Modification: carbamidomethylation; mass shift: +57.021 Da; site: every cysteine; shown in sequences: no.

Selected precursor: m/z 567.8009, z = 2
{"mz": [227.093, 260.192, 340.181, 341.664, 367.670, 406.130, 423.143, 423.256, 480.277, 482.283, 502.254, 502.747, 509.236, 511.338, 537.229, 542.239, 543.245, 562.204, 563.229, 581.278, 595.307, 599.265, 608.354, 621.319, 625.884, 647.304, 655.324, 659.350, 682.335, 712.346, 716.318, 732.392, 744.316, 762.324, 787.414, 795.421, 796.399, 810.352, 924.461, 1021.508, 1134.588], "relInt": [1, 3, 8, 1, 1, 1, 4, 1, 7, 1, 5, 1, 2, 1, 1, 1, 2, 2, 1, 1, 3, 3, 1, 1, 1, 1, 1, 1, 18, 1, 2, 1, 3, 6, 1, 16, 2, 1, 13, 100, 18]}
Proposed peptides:
1) LPEGSVEYLK	firm, 99%
PTMs: none
Elemental formula: C52H83N11O17
Monoisotopic mass: 1133.5968 Da
Mass error: -8.4 ppm
Bond coverage: 5 of 9
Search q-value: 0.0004
Observed mass: 1133.587 Da
Stretches of unproven order: G4-E7, L9-K10
Peaks accounted for: 260.192 y2, 340.181 b3, 423.256 y3, 502.254 y9-H2O++, 502.747 y9-NH3++, 599.265 PEGSVE internal, 712.346 b7, 795.421 y7, 924.461 y8, 1021.508 y9, 1134.588 precursor

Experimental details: Peptides were produced with trypsin as the protease.